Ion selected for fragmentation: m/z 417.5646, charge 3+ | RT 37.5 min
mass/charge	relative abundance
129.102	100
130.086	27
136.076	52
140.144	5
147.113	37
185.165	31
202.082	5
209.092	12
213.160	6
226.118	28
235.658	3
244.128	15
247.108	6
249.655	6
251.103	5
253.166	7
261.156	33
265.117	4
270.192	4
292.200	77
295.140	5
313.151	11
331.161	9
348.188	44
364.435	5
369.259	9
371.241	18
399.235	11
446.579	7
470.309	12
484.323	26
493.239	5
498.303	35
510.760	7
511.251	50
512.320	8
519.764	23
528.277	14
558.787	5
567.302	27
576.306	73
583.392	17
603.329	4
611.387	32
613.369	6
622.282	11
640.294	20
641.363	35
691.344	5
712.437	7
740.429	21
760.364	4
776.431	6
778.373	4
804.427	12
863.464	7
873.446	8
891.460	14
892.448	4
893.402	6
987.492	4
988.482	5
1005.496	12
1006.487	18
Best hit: VLREIEYSNK (0.99)
PTMs: none; Formula: C55H91N15O18; Theoretical neutral mass: 1249.6667 Da; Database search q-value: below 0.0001; Protein: Calsyntenin-1 (LOC113495942, A0A7E5VQW4); Protein positions: 717-726; Neutral mass: 1249.672 Da; Stretches of unproven order: none
Labelled peaks: 147.113: y1 +K | 261.156: y2 +N | 348.188: y3 +S | 511.251: y4 +Y | 640.294: y5 +E | 519.764: y8++ +REI | 576.306: y9++ +L | 213.160: b2 +VL | 369.259: b3 +R | 498.303: b4 +E | 249.655: b4++ | 611.387: b5 +I | 740.429: b6 +E | 129.102: y1-H2O | 130.086: y1-NH3 | 244.128: y2-NH3 | 331.161: y3-NH3 | 493.239: y4-H2O | 622.282: y5-H2O | 510.760: y8-H2O++ | 567.302: y9-H2O++ | 185.165: a2 | 470.309: a4 | 583.392: a5 | 712.437: a6 | 202.082: SN internal | 251.103: YS internal | 270.192: LR internal | 399.235: LRE internal | 512.320: LREI internal | 528.277: REIE internal | 136.076: immonium Y

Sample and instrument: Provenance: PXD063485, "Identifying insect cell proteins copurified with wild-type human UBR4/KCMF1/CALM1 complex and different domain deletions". Sample from Trichoplusia ni. Sample conditions: strain: High Five cells; material: purified recombinant human UBR4/KCMF1/CALM1 complex with copurified insect proteins; extract: HisTrap affinity and size-exclusion purification. The peptides result from digestion with trypsin. Instrument = Orbitrap Exploris 480; fragmentation = HCD.